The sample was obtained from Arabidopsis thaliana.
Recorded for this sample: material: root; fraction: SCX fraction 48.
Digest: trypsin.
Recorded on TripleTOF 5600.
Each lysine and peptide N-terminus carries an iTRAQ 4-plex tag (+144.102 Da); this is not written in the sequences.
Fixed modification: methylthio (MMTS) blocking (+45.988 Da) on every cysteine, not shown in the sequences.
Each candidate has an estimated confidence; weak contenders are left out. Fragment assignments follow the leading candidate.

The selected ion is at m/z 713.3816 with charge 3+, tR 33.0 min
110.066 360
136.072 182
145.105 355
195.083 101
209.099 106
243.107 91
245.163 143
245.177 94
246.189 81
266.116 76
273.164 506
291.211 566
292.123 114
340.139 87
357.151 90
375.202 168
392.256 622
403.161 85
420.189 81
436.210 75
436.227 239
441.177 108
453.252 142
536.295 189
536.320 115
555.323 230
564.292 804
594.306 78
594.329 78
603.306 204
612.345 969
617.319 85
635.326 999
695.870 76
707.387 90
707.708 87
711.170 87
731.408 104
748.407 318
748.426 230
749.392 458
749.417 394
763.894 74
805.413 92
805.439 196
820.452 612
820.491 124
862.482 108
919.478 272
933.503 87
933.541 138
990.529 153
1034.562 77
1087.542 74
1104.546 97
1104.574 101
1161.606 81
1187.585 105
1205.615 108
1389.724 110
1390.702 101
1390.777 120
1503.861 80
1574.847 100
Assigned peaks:
243.107,int. GAN
245.177,a1
273.164,b1
291.211,y1
375.202,y5²⁺
392.256,y2
436.227,b2
536.295,a3
555.323,y3
564.292,b3
594.329,y4-H2O
612.345,y4
617.319,b4-H2O
635.326,b4
695.870,y13²⁺
707.387,parent-H2O³⁺
707.708,parent-NH3³⁺
731.408,y5-H2O
748.407,b5
749.417,y5
763.894,b14²⁺
805.439,b6
820.452,y6
919.478,b8
933.503,y17²⁺
933.541,y7
990.529,b9
1034.562,y8
1087.542,b10-NH3
1104.546,b10
1187.585,b11-H2O
1205.615,b11
1389.724,b13
1390.702,y13
1574.847,y15
Best hit: QYQALGGGANTIAHGYTK
Confidence in the match: 99%
Other candidates: n/a
Modifications: only the fixed ones
Elemental formula: C89[13C]6H148N26[15N]2O28
Theoretical neutral mass: 2137.1160 Da
Error: +3.3 ppm
Share of listed intensity explained: 69%
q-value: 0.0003
Neutral mass: 2137.123 Da
Residues the ladder does not order: none